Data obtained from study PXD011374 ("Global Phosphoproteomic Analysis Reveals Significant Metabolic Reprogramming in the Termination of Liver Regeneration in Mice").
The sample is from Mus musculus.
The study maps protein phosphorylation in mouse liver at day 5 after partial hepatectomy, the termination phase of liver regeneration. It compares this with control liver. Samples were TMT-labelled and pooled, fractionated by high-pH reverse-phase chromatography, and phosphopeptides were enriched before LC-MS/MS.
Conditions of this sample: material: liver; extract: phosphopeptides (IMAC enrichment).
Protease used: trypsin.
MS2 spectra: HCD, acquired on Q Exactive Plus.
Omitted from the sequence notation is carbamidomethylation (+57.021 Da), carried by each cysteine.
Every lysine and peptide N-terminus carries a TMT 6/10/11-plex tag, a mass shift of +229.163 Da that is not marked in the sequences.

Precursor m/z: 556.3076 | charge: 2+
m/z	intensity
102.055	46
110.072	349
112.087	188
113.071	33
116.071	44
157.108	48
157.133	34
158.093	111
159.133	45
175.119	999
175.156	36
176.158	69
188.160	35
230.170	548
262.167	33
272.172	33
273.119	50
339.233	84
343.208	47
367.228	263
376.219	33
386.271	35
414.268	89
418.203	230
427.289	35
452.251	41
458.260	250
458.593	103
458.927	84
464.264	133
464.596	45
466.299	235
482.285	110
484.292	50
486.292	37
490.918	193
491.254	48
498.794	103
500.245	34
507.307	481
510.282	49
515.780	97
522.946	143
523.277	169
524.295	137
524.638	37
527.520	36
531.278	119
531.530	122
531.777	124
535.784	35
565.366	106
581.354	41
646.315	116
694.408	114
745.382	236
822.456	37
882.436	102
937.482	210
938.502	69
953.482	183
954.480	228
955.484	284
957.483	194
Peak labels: 175.12 y1+ | 418.20 y4+ | 646.32 y6+ | 745.38 y7+ | 367.23 b1+ | 466.30 b2+ | 565.37 b3+ | 694.41 b4+ | 376.22 b5++ | 157.11 y1-H2O+ | 158.09 y1-NH3+ | 273.12 y2-NH3+ | 339.23 a1+ | 102.06 imm(E) | 110.07 imm(H) | 112.09 imm(R-NH3) | 230.17 whole tag
Possible peptides:
#1 HVVEGADR	very high, 99%
Elemental formula: C44[13C]4H79N14[15N]O15 | Monoisotopic mass: 1110.5985 Da | Mass error: +2.0 ppm | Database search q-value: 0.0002 | Protein: Lipid transferase CIDEB (Cideb, O70303) | Protein positions: 201-208 | Taxon: Mus musculus | Precursor neutral mass: 1110.601 Da | Residues the ladder does not order: A6-D7